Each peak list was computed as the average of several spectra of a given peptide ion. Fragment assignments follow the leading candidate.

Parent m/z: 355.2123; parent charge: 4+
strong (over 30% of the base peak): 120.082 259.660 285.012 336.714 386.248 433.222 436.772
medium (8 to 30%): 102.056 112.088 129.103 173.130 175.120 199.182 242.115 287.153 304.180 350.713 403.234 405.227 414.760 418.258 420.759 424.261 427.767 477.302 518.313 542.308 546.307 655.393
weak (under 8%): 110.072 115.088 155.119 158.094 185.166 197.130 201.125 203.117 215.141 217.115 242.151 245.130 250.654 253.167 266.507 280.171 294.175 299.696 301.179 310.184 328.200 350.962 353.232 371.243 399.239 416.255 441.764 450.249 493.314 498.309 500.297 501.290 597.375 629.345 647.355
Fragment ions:
386.248	y6^2
436.772	y7^2
336.714	y5^2
120.082	immonium F
433.222	b3
175.120	y1
287.153	b2-NH3
405.227	a3
173.130	int(TV-CO)
304.180	b2
655.393	y5-NH3
546.307	b4
424.261	y10^3
350.713	precursor-H2O^4
518.313	a4
102.056	immonium E
403.234	y3
542.308	y4-NH3
427.767	y7-H2O^2
112.088	immonium R-NH3
629.345	b5-H2O
350.962	precursor-NH3^4
280.171	y4^2
217.115	b3^2
201.125	int(TV)
647.355	b5
328.200	y5-NH3^2
399.239	int(REL)
197.130	int(LT-H2O)
493.314	y8^2
215.141	int(LT)
498.309	int(LRVE)
158.094	y1-NH3
Best hit: FRELTVLRVER [secure]
Intensity explained: 72%
Bond coverage: 9 of 10
Organism: Escherichia coli

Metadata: Taxonomy: Escherichia coli. Precursor fragmentation: HCD.